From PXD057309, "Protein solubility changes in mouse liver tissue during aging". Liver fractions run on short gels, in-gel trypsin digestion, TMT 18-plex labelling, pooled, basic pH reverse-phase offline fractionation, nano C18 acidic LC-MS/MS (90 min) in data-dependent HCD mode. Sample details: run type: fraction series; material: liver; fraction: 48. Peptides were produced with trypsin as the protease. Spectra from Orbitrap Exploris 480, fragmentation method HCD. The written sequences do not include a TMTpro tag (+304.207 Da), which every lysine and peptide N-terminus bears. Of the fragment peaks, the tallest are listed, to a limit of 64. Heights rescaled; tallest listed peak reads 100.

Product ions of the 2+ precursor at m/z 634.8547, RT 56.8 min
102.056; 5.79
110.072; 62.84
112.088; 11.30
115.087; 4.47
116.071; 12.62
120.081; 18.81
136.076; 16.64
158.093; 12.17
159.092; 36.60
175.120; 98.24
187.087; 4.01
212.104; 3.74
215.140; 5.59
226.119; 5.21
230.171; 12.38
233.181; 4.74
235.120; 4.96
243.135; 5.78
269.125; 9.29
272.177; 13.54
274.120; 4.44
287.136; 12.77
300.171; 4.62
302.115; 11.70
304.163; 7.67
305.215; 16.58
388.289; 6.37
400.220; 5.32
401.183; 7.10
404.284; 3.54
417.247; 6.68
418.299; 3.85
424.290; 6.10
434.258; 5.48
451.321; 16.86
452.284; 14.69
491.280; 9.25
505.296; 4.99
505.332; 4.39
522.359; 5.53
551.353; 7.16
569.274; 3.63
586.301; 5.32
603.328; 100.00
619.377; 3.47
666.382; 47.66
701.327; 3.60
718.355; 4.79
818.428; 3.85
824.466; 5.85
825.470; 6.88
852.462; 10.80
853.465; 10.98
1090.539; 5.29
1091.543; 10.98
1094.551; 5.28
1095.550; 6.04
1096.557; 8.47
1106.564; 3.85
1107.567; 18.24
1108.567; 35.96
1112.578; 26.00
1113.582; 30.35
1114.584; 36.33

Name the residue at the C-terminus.
R, arginine.

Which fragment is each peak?
y4 = 603.328; y1 = 175.120; b3 = 666.382; Imm-W = 159.092; Imm-F = 120.081; whole tag = 305.215; b1 = 452.284; int. WI-CO = 272.177; y2-NH3 = 287.136; y1-NH3 = 158.093; int. DW = 302.115; Imm-R-NH3 = 112.088; b4 M+1 = 853.465; b4 = 852.462; y2 = 304.163; b2 = 551.353; int. VDW = 401.183; y3 = 417.247; a1 = 424.290; a4 = 824.466; Imm-E = 102.056; int. IE = 243.135; int. IE-CO = 215.140; y4-NH3 = 586.301; y3-NH3 = 400.220; y5 = 718.355; int. WI = 300.171; int. DW-CO = 274.120; y5-NH3 = 701.327

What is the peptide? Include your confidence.
FVDWIER
Assignment confidence: 99%

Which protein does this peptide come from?
Plasminogen (Plg, P20918), residues 801 to 807.

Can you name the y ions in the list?
y1, y2, y3, y4 and y5.

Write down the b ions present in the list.
b1, b2, b3 and b4.